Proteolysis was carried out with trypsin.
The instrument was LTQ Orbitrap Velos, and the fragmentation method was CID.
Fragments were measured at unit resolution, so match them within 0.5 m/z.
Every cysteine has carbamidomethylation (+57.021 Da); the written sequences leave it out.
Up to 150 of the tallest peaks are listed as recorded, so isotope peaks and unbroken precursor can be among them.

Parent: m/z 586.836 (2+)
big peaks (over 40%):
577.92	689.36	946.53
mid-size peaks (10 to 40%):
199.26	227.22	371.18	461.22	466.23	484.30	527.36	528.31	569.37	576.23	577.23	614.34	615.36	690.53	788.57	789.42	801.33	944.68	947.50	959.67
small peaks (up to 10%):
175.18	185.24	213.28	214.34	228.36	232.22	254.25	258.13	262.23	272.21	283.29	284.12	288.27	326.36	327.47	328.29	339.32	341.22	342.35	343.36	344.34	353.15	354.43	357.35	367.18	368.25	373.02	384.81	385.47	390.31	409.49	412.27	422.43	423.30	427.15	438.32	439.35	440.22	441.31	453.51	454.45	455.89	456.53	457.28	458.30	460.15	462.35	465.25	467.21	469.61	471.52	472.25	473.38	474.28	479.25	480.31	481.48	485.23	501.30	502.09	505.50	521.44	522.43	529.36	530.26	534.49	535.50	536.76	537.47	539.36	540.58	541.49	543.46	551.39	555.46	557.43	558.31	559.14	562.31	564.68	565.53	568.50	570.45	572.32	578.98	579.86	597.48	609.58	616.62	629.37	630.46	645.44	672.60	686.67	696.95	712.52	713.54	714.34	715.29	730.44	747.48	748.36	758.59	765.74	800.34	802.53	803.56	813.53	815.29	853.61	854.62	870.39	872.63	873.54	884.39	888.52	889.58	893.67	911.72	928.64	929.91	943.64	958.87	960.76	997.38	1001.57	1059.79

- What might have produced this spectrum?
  {"IIGTVIDAQSR": "secure, 99%"}

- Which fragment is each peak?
  199.26 = a(2), 227.22 = b(2), 262.23 = y(2), 284.12 = b(3), 367.18 = b(4)-H2O, 461.22 = y(4), 462.35 = y(4)+i, 466.23 = b(5)-H2O, 467.21 = b(5)-H2O+i, 484.30 = b(5), 485.23 = b(5)+i, 558.31 = y(5)-H2O, 569.37 = a(6), 576.23 = y(5), 577.92 = p-H2O²⁺, 597.48 = b(6), 689.36 = y(6), 690.53 = y(6)+i, 712.52 = b(7), 788.57 = y(7), 789.42 = y(7)+i, 889.58 = y(8), 946.53 = y(9), 947.50 = y(9)+i